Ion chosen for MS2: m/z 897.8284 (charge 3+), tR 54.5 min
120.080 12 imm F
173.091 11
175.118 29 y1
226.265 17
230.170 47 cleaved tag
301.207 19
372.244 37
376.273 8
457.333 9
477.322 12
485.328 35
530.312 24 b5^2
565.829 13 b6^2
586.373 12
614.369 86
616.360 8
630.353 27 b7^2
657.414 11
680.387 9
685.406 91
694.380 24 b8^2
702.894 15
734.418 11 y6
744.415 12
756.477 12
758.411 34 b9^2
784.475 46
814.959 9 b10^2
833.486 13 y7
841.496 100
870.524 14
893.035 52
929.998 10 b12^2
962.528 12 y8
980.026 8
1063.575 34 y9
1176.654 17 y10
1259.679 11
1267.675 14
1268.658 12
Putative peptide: [TMT6plex]-QNK[TMT6plex]TEAEQQITEVFVLAER, probability 99%
Modified residues: a TMT 6/10/11-plex tag on the N-terminus and a TMT 6/10/11-plex tag on K3; Molecular formula: C112[13C]8H197N29[15N]2O38; Error: -0.4 ppm; Source protein: Proliferation marker protein Ki-67 (MKI67, P46013); Taxon: Homo sapiens; Stretches of unproven order: Q1-E5, F14-E18

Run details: Organism of origin: Homo sapiens. Sample conditions: strain: SaOS-2; material: osteosarcoma cells; tmt mix: MST4 overexpression and empty vector control, three replicates each. Proteins were cut into peptides with trypsin. Spectra were recorded on Orbitrap Fusion using HCD fragmentation.